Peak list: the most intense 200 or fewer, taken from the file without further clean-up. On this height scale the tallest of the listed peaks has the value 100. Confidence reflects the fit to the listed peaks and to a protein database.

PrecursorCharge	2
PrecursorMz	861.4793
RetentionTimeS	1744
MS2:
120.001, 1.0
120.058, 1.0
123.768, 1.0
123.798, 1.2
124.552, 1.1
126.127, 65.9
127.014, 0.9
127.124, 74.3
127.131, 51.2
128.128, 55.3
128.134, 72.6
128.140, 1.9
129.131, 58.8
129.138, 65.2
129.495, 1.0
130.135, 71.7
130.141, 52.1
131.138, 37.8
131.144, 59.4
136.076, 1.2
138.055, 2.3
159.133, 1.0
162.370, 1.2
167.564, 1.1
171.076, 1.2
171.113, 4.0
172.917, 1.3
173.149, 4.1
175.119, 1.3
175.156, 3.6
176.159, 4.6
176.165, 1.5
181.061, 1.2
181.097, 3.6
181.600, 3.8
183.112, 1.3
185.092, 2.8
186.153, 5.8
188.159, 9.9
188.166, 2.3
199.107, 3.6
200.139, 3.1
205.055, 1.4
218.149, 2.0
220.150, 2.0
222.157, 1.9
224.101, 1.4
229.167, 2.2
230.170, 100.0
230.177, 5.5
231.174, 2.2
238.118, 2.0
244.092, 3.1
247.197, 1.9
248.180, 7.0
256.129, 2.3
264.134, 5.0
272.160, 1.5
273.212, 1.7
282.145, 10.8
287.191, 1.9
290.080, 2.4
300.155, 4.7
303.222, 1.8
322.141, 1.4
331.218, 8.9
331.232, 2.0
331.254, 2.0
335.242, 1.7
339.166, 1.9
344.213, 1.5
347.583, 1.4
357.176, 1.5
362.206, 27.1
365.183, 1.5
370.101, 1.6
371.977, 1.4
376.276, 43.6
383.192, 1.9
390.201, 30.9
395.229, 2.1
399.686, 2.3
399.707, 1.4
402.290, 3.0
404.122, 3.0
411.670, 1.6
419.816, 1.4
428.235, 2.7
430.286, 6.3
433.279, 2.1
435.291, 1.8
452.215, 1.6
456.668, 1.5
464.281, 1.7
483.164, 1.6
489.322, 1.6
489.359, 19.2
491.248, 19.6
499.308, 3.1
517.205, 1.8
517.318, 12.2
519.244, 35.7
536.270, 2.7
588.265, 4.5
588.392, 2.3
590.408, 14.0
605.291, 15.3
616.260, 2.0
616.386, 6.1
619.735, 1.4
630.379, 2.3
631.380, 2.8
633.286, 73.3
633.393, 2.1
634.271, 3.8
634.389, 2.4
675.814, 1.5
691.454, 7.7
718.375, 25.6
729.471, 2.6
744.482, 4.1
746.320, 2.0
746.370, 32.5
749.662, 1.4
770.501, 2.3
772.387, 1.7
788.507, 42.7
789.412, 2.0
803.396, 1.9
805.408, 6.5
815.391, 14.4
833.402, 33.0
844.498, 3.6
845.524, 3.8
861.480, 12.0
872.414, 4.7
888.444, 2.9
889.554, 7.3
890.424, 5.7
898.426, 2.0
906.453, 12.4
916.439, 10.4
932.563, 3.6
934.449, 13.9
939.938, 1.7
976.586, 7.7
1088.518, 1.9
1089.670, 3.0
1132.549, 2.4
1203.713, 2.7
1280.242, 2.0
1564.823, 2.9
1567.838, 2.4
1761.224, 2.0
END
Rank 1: (tmt)-C(cam)ENLSTPTTLK(tmt)
Confidence in the match: 0.99
Alternatives: none
PTMs: a TMT 6/10/11-plex tag on the N-terminus, carbamidomethylation on C1 and a TMT 6/10/11-plex tag on K11
Chemical formula: C68[13C]8H130N16[15N]2O24S
Theoretical neutral mass: 1720.9435 Da
Intensity explained: 83%
Bond coverage: 10 of 10
Taxon: Rattus norvegicus
Residues whose order the peaks leave open: none
Assigned peaks:
m/z 126.127: reporter
m/z 127.124: reporter
m/z 127.131: reporter
m/z 128.128: reporter
m/z 128.134: reporter
m/z 128.140: reporter
m/z 129.131: reporter
m/z 129.138: reporter
m/z 130.135: reporter
m/z 130.141: reporter
m/z 131.138: reporter
m/z 131.144: reporter
m/z 171.113: TP-CO internal
m/z 181.097: TP-H2O internal
m/z 199.107: TP internal
m/z 230.170: cleaved tag
m/z 231.174: cleaved tag M+1
m/z 244.092: EN internal
m/z 282.145: TPT-H2O internal
m/z 300.155: TPT internal
m/z 339.166: ENL-H2O internal
m/z 357.176: ENL internal
m/z 362.206: a1
m/z 376.276: y1
m/z 390.201: b1
m/z 489.359: y2
m/z 491.248: a2
m/z 519.244: b2
m/z 590.408: y3
m/z 605.291: a3
m/z 616.260: b3-NH3
m/z 633.286: b3
m/z 691.454: y4
m/z 718.375: a4
m/z 746.370: b4
m/z 770.501: y5-H2O
m/z 788.507: y5
m/z 805.408: a5
m/z 815.391: b5-H2O
m/z 833.402: b5
m/z 861.480: prec++
m/z 889.554: y6
m/z 906.453: a6
m/z 916.439: b6-H2O
m/z 934.449: b6
m/z 976.586: y7
m/z 1089.670: y8
m/z 1132.549: b8
m/z 1203.713: y9

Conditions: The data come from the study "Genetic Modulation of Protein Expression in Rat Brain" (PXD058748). organism=Rattus norvegicus. Digestion: trypsin. Mass spectrometer: Orbitrap Fusion. Fragmentation method: HCD.